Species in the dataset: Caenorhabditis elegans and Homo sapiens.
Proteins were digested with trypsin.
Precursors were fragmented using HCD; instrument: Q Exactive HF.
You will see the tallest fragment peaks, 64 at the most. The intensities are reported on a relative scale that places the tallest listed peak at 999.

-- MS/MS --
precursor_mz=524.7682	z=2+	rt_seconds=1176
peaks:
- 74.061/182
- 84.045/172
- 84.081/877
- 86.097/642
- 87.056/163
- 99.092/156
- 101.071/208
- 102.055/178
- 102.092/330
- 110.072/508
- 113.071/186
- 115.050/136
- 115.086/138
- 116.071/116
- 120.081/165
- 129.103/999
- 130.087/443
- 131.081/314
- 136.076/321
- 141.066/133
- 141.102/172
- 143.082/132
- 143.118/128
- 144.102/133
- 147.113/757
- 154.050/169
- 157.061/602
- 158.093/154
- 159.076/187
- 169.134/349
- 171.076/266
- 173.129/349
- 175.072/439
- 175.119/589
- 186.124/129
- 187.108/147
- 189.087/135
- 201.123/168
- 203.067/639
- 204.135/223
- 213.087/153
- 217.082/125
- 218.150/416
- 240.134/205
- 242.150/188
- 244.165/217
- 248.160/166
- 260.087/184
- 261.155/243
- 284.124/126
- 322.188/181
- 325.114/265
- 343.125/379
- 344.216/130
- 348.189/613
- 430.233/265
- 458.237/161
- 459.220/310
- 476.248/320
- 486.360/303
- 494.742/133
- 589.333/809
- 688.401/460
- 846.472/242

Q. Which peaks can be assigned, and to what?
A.
ion	m/z
imm T	74.061
imm Q-NH3	84.045
imm K-NH3	84.081
imm L/I	86.097
imm Q	101.071
y1-H2O	129.103
y1-NH3	130.087
y1	147.113
a2	175.072
y2-H2O	186.124
y2-NH3	187.108
b2	203.067
y2	204.135
b3	260.087
y3	261.155
b4-H2O	343.125
y4	348.189
y5-H2O	458.237
y5-NH3	459.220
y5	476.248
y6	589.333
y7	688.401
y9	846.472

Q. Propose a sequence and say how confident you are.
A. SDGTVIQSGGK
Assignment confidence: 0.99

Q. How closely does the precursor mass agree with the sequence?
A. theoretical_mz=524.7671; error=+2.1 ppm.

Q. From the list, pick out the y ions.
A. y1, y2, y3, y4, y5, y6, y7 and y9.

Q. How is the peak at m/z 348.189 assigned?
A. mz=348.189; ion=y4; description=the last 4 residues (SGGK), charge 1+